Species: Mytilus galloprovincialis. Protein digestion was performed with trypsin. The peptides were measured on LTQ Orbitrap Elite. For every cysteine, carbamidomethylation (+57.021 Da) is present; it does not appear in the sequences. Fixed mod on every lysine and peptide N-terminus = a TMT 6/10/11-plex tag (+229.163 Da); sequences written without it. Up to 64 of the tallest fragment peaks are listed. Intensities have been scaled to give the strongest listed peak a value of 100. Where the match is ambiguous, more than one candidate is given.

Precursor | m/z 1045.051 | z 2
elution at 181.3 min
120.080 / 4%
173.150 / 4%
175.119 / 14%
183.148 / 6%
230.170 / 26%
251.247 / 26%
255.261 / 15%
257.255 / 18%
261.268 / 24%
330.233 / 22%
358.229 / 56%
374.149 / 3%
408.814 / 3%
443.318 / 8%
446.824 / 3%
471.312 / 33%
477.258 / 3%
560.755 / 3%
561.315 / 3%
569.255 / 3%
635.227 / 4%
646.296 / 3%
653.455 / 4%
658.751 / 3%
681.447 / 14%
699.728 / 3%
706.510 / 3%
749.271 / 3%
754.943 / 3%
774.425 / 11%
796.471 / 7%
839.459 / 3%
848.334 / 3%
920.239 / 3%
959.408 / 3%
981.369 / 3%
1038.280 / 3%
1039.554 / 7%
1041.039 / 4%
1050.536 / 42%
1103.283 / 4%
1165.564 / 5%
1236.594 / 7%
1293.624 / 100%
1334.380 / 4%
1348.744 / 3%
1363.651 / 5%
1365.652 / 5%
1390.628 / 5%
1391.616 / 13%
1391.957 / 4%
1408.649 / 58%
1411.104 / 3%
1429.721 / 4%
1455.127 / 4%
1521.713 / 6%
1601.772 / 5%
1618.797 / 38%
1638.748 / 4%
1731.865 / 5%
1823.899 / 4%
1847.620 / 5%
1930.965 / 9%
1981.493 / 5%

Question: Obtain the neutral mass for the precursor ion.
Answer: Evaluating 2 × (m/z − 1.00728) gives 2088.087 Da.

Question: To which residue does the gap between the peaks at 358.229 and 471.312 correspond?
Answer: The observed gap, 113.083, agrees with the residue mass of leucine or isoleucine (L/I), 113.084.

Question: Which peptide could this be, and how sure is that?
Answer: QLPIN[Deamidated]GADFENVCILR
Confidence: confident, 99%
Could also be: nothing close

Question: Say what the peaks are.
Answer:
| m/z | ion |
|---|---|
| 1293.624 | y11 |
| 1408.649 | y12 |
| 358.229 | b1 |
| 1050.536 | y8 |
| 1618.797 | y14 |
| 471.312 | b2 |
| 230.170 | cleaved tag |
| 330.233 | a1 |
| 681.447 | b4 |
| 175.119 | y1 |
| 1391.616 | y12-NH3 |
| 774.425 | y6 |
| 443.318 | a2 |
| 796.471 | b5 |
| 1236.594 | y10 |
| 1039.554 | b8 |
| 1521.713 | y13 |
| 1390.628 | y12-H2O |
| 1601.772 | y14-NH3 |
| 1165.564 | y9 |
| 1731.865 | y15 |
| 653.455 | a4 |
| 1429.721 | b11 |
| 120.080 | imm F |
| 561.315 | y4 |
| 374.149 | NVC internal |
| 569.255 | PIN[Deamidated]GAD internal |

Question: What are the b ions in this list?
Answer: b1, b2, b4, b5, b8 and b11.

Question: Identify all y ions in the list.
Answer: y1, y4, y6, y8, y9, y10, y11, y12, y13, y14 and y15.

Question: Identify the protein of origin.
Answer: Rieske domain-containing protein (MGAL_10B086507, A0A8B6CDT6), residues 626 to 641.

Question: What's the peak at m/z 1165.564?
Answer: The ion y9 gives the peak at m/z 1165.564; it corresponds to the last 9 residues (DFENVCILR), charge 1+.